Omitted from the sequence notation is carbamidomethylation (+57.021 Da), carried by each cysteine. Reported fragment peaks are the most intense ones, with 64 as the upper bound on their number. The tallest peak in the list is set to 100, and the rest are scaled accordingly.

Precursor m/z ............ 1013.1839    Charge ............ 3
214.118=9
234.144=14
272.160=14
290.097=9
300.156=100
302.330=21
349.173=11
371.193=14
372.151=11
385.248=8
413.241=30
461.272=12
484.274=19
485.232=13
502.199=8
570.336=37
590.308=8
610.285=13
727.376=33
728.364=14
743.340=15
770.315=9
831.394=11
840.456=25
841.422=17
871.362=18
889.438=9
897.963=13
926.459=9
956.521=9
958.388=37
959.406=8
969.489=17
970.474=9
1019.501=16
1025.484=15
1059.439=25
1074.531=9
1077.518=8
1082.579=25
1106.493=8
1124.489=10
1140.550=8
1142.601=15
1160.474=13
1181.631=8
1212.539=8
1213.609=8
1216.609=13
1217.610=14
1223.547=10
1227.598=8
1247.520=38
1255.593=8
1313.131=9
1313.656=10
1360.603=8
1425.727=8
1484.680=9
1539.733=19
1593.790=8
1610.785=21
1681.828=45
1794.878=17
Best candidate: DALLAQFNEQLIAANDEVLEIHESQVK (confidence 99%)
Molecular formula: C133H213N35O46
Calculated mass: 3036.5404 Da
Mass error: -3.5 ppm
Share of listed intensity explained: 46%
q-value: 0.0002
Precursor neutral mass: 3036.530 Da
Order not fixed by the main ion series: D1-L3, F7-L11, A14-N15, D16-E17, S24-K27
Explained peaks: 272.160 a3; 300.156 b3; 371.193 int EQL; 372.151 int NEQ; 413.241 b4; 461.272 y4; 484.274 b5; 485.232 int NEQL; 590.308 y5; 727.376 y6; 840.456 y7; 841.422 y15²⁺; 889.438 y16-NH3²⁺; 897.963 y16²⁺; 969.489 y8; 1074.531 y19-NH3²⁺; 1082.579 y9; 1181.631 y10; 1213.609 y21²⁺; 1425.727 y12; 1593.790 y14-NH3; 1610.785 y14; 1681.828 y15

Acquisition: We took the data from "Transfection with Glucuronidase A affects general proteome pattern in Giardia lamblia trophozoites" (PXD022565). Species: Giardia duodenalis assemblage B. Sample conditions: strain: WBC6; material: trophozoites; genotype: wild type (untransfected); medium: modified TYI-S-33. Digestion of the proteins employed trypsin. Recorded with HCD fragmentation (instrument: Q Exactive HF).